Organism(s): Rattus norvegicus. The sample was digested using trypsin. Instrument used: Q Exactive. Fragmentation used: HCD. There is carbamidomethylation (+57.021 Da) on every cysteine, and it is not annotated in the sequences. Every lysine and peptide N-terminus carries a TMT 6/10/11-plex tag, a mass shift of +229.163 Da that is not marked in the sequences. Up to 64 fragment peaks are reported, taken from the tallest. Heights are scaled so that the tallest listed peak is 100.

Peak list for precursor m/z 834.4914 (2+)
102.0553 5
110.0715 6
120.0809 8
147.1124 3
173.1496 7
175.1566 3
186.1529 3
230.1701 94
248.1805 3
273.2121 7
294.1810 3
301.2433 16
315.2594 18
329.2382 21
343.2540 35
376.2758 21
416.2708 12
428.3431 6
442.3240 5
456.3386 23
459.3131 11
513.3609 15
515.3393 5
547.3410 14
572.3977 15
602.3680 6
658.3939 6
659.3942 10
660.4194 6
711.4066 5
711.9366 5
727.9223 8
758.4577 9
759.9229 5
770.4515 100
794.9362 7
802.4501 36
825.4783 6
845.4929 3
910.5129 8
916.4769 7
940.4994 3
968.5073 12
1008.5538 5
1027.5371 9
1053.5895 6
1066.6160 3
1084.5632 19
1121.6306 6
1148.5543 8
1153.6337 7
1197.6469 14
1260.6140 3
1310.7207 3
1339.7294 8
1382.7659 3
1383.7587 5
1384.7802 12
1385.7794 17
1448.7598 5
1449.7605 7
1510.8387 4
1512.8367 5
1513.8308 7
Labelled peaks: 230.1701 cleaved tag | 301.2433 a1 | 329.2382 b1 | 376.2758 y1 | 416.2708 b2 | 515.3393 b3 | 547.3410 y3 | 602.3680 b4 | 659.3942 b5 | 660.4194 y4 | 758.4577 b6 | 825.4783 p-H2O 2+ | 845.4929 b7 | 910.5129 y6 | 1008.5538 b8 | 1066.6160 y8 | 1121.6306 b9 | 1153.6337 y9 | 1339.7294 y11
Assignment: VSVSGVSYLGNK
Probability: 0.99
Chemical formula: C69[13C]8H128N16[15N]2O22 | Monoisotopic mass: 1666.9660 Da | Precursor error: +1.4 ppm | Source protein: Protein-glucosylgalactosylhydroxylysine glucosidase (Pgghg, A6HXL9) | Protein positions: 621-632 | Precursor neutral mass: 1666.968 Da